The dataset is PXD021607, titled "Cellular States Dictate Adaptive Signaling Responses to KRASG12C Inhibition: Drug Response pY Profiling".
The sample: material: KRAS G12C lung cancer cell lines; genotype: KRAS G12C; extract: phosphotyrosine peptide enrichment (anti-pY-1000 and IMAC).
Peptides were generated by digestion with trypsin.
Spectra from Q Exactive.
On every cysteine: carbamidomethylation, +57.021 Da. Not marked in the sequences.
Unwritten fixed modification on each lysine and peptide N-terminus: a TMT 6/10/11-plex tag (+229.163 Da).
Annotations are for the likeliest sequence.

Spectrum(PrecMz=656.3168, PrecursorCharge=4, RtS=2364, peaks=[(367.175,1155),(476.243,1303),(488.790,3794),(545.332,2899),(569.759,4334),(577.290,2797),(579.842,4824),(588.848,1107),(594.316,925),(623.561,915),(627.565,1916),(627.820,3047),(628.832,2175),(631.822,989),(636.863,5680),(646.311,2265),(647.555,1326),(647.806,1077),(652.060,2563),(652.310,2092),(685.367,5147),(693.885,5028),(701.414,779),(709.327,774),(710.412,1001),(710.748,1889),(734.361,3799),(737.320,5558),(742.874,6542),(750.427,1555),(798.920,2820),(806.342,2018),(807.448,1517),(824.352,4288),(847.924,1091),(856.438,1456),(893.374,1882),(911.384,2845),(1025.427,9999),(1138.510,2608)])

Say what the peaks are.
1025.427 b7
742.874 y7²⁺
636.863 y6-H3PO4²⁺
737.320 b4
693.885 y7-H3PO4²⁺
579.842 y5-H3PO4²⁺
824.352 b5
734.361 y7-NH3²⁺
488.790 y3²⁺
545.332 y4²⁺
911.384 b6
577.290 b3
1138.510 b8
652.060 prec-NH3⁴⁺
628.832 y5²⁺
652.310 prec-NH3⁴⁺ 13C
806.342 b5-H2O
893.374 b6-H2O
750.427 y8-H3PO4²⁺
807.448 y9-H3PO4²⁺
856.438 y9²⁺
476.243 b2
847.924 y9-NH3²⁺
631.822 prec-H3PO4⁴⁺
709.327 a4

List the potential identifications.
MDTCSSNLNNS(+79.97)IY(+79.97)KK, probability 99%

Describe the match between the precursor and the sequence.
Since the calculated m/z is 656.3133, the error works out to +5.4 ppm.

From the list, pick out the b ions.
b2, b3, b4, b5, b6, b7 and b8.